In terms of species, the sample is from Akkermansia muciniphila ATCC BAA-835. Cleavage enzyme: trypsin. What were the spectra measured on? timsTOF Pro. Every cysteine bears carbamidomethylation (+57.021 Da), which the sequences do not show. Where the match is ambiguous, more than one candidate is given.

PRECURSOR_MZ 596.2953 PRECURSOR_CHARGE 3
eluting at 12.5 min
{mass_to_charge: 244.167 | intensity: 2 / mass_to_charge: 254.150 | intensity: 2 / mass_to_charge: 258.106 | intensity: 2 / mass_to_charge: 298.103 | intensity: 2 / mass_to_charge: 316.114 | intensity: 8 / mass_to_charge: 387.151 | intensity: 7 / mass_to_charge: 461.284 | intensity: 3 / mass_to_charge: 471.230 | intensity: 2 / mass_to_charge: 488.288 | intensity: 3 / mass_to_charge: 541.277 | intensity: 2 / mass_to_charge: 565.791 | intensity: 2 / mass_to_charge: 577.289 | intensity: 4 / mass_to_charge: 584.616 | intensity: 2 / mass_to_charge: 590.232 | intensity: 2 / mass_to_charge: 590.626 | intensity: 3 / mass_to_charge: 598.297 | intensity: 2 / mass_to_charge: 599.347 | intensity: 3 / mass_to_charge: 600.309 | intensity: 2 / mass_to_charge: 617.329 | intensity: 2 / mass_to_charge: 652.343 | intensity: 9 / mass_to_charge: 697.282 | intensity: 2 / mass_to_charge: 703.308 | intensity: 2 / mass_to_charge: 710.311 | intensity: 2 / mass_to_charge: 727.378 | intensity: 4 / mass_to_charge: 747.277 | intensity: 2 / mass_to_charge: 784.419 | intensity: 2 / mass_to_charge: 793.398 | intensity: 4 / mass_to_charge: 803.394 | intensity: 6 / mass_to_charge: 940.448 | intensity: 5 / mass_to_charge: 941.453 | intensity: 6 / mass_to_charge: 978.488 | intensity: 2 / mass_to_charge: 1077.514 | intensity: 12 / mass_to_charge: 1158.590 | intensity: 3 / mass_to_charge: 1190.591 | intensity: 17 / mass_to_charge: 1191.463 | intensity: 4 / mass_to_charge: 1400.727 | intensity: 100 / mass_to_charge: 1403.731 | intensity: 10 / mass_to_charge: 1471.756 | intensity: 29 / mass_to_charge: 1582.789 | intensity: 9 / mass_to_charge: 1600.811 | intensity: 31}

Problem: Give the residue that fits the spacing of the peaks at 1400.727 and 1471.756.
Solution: The gap amounts to 71.029; the matching residue is alanine (A) at residue mass 71.037.

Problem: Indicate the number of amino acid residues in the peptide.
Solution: The peptide has 16 residues.

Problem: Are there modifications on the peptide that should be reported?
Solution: No reportable modification.

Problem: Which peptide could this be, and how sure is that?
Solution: GEEAPIIHHGEEPFPK [99%]

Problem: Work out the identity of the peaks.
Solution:
1400.727 → y12
1600.811 → y14
1471.756 → y13
1190.591 → y10
1077.514 → y9
1582.789 → y14-18
652.343 → y11^2+
316.114 → b3
387.151 → b4
803.394 → y7
940.448 → y8
577.289 → y15^3+
727.378 → y13-18^2+
488.288 → y4
461.284 → internal-PIIH
590.626 → precursor-17^3+
244.167 → y2
298.103 → b3-18
600.309 → y5-17
617.329 → y5